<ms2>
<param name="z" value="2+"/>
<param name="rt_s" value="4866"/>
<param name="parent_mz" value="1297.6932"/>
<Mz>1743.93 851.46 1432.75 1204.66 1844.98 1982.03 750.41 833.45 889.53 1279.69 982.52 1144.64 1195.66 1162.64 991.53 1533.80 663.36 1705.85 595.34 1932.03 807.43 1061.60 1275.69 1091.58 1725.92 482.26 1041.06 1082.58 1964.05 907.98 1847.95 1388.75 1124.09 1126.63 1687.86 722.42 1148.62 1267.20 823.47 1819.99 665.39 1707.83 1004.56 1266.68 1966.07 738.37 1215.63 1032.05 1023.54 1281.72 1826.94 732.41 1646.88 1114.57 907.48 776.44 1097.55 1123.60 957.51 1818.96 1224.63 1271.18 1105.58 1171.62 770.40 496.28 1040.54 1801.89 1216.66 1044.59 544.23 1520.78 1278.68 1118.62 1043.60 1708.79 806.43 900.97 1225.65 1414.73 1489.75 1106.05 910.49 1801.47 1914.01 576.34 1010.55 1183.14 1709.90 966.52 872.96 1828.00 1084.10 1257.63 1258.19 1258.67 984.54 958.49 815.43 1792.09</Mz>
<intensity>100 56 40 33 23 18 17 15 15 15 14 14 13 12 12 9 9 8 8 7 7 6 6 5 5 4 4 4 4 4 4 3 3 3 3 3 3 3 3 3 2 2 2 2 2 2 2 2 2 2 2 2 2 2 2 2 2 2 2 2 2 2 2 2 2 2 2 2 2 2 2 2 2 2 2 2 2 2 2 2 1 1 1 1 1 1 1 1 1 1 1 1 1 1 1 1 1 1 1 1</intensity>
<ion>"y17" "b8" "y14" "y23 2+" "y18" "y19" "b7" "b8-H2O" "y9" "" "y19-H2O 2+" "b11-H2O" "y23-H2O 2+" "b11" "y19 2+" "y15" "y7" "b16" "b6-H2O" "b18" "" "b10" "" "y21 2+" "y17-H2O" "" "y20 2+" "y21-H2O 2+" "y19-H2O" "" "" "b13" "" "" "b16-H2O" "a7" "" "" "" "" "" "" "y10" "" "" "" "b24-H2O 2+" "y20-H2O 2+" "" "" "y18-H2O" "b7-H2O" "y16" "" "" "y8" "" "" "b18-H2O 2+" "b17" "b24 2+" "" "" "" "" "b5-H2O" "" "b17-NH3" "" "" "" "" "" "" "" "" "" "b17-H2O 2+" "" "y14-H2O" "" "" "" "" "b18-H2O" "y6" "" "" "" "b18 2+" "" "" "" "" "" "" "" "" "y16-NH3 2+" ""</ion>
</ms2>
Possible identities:
1. ADIITVHTPLTPETTN[Deamidated]LISSASIAK | very strong
Precursor mass error: -5.1 ppm | Share of listed intensity explained: 79% | Bonds covered: 16 of 24 | Residues whose order the peaks leave open: A1-D2, P12-E13, S20-A24

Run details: Protein digestion was performed with trypsin. Instrument and fragmentation method: LTQ Orbitrap Velos, CID.